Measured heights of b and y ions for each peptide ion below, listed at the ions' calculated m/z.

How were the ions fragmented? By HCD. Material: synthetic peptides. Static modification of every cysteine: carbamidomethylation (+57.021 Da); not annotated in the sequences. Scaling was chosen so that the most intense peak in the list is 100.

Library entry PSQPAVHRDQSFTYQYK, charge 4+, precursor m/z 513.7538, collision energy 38
147.113 77 y_1
185.092 19 b_2
310.176 100 y_2
313.151 74 b_3
372.856 8 b_10 3+
401.867 9 b_11 3+
410.203 24 b_4
438.235 21 y_3
481.241 17 b_5
494.752 10 b_9 2+
548.271 4 y_13 3+
558.781 12 b_10 2+
580.309 8 b_6
580.622 4 y_14 3+
601.298 39 y_4
602.297 30 b_11 2+
652.318 10 y_16 3+
668.320 13 y_10 2+
675.831 10 b_12 2+
702.346 39 y_5
736.849 22 y_11 2+
786.384 16 y_12 2+
821.902 9 y_13 2+
849.414 9 y_6
870.429 25 y_14 2+
936.446 4 y_7

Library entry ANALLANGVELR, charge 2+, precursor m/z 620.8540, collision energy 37
175.119 20 y_1
186.087 96 b_2
257.124 100 b_3
288.203 31 y_2
370.208 13 b_4
417.246 7 y_3
483.293 2 b_5
516.314 3 y_4
573.336 20 y_5
687.378 38 y_6
758.416 99 y_7
871.500 92 y_8
984.584 28 y_9
1055.621 14 y_10

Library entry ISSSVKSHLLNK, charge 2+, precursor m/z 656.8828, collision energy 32
147.113 34 y_1
201.123 30 b_2
261.156 83 y_2
374.240 34 y_3
375.187 5 b_4
413.725 13 b_8 2+
420.259 6 y_7 2+
470.267 14 b_9 2+
474.256 6 b_5
487.324 16 y_4
513.309 16 y_9 2+
526.809 4 b_10 2+
556.825 44 y_10 2+
583.830 15 b_11 2+
600.341 100 y_11 2+
602.351 5 b_6
624.383 10 y_5
689.383 4 b_7
711.415 52 y_6
826.442 29 b_8
839.510 52 y_7
938.578 16 y_8
939.526 43 b_9
1025.610 21 y_9
1052.610 28 b_10
1112.642 29 y_10
1166.653 4 b_11
1199.674 23 y_11

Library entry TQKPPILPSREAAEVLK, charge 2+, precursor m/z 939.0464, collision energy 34
147.113 18 y_1
230.114 34 b_2
260.197 11 y_2
455.261 7 b_4
711.919 17 y_13 2+
760.446 82 y_14 2+
809.452 12 b_15 2+
824.493 17 y_15 2+
1099.611 29 y_10
1212.695 13 y_11
1325.779 6 y_12
1422.832 32 y_13
1518.828 5 b_14
1519.884 100 y_14

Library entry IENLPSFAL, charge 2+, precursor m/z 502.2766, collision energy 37
132.102 100 y_1
203.139 17 y_2
243.134 15 b_2
357.177 44 b_3
470.261 13 b_4
534.292 4 y_5

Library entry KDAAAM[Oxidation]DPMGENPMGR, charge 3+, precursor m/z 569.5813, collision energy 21
230.620 17 y_4 2+
287.642 6 y_5 2+
302.642 7 b_6 2+
360.155 9 b_7 2+
386.203 6 b_4
408.681 55 b_8 2+
457.241 8 b_5
460.234 80 y_4
494.721 51 y_9 2+
502.712 18 b_10 2+
552.234 19 y_10 2+
567.234 31 b_11 2+
574.277 51 y_5
624.255 36 b_12 2+
703.319 28 y_6
719.303 67 b_7
760.341 100 y_7
816.356 8 b_8
891.381 7 y_8
947.396 31 b_9
988.434 9 y_9
1247.503 7 b_12

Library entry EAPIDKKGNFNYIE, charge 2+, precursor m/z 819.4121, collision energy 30
148.060 10 y_1
201.087 24 b_2
261.145 34 y_2
298.140 13 b_3
411.224 3 b_4
424.208 7 y_3
526.251 2 b_5
538.251 4 y_4
550.790 2 b_10 2+
556.790 4 y_9 2+
607.812 7 b_11 2+
614.304 3 y_10 2+
654.346 2 b_6
670.846 3 y_11 2+
685.319 2 y_5
689.344 20 b_12 2+
719.372 100 y_12 2+
745.886 18 b_13 2+
754.891 16 y_13 2+
782.441 4 b_7
953.505 4 b_9
984.479 9 y_8
1100.573 3 b_10
1112.573 13 y_9
1214.616 5 b_11
1227.600 16 y_10
1340.684 5 y_11
1377.680 3 b_12
1437.737 11 y_12